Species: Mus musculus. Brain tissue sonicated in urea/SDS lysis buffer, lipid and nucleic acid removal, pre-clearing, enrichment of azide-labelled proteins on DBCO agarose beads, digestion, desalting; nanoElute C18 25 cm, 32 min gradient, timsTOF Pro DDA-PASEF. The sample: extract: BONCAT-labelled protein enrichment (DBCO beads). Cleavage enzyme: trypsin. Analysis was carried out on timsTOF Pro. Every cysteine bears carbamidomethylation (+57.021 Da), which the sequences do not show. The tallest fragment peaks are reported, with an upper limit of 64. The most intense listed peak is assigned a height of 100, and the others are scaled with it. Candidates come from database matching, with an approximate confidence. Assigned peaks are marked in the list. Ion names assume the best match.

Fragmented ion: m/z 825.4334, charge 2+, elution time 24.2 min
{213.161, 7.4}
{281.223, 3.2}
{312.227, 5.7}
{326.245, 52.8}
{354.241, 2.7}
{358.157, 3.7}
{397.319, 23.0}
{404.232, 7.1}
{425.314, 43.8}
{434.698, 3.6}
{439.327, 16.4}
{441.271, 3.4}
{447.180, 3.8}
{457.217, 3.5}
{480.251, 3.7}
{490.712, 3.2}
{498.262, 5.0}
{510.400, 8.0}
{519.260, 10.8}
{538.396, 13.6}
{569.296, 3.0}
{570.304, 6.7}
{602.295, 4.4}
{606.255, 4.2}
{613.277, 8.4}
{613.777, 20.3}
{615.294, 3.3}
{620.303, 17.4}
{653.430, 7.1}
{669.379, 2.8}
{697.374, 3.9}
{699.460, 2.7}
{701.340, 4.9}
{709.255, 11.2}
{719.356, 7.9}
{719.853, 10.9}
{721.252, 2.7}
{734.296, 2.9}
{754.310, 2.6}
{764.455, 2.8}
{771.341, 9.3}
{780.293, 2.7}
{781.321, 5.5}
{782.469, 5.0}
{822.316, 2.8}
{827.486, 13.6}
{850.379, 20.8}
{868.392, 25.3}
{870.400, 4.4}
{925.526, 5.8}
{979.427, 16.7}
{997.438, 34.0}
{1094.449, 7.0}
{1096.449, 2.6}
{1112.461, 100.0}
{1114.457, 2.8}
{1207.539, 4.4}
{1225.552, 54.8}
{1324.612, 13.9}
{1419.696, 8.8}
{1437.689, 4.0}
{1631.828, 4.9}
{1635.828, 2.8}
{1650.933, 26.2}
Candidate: no reliable match
Measured neutral mass: 1648.852 Da